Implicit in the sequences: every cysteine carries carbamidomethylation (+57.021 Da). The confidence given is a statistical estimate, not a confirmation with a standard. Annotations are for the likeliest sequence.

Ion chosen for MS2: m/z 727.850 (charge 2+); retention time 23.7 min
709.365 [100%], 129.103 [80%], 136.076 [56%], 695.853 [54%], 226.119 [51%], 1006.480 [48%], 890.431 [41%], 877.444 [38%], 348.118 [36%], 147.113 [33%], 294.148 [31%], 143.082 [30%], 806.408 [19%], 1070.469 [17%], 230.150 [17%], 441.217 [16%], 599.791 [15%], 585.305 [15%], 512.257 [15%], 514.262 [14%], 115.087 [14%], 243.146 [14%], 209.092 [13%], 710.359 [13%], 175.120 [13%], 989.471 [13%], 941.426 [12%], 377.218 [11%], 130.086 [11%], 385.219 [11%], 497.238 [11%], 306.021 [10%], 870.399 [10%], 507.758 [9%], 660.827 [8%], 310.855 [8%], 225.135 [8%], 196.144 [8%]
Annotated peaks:
- 115.087: a(2)
- 129.103: y(1)-H2O
- 130.086: y(1)-NH3
- 143.082: b(2)
- 147.113: y(1)
- 230.150: y(2)-CH4SO
- 294.148: y(2)
- 377.218: y(3)-CH4SO
- 385.219: b(4)
- 441.217: y(3)
- 497.238: b(5)-NH3
- 512.257: y(4)
- 514.262: b(5)
- 585.305: b(6)
- 599.791: y(10)²⁺
- 695.853: precursor-CH4SO²⁺
- 806.408: y(7)-CH4SO
- 870.399: y(7)
- 877.444: y(8)-CH4SO
- 941.426: y(8)
- 1006.480: y(9)-CH4SO
- 1070.469: y(9)
Peptide: AANKEATQEAFM[+15.9949]K
Confidence: 99%
Theoretical neutral mass: 1453.6871 Da; Species: Homo sapiens

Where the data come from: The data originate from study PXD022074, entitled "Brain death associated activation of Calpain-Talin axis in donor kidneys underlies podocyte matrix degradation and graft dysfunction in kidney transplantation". The sample is from Homo sapiens. Sample details: run type: fraction series; material: kidney cortex biopsy, pooled; fraction: gel slice 15. Proteins were digested with trypsin. Data acquired on Q Exactive HF.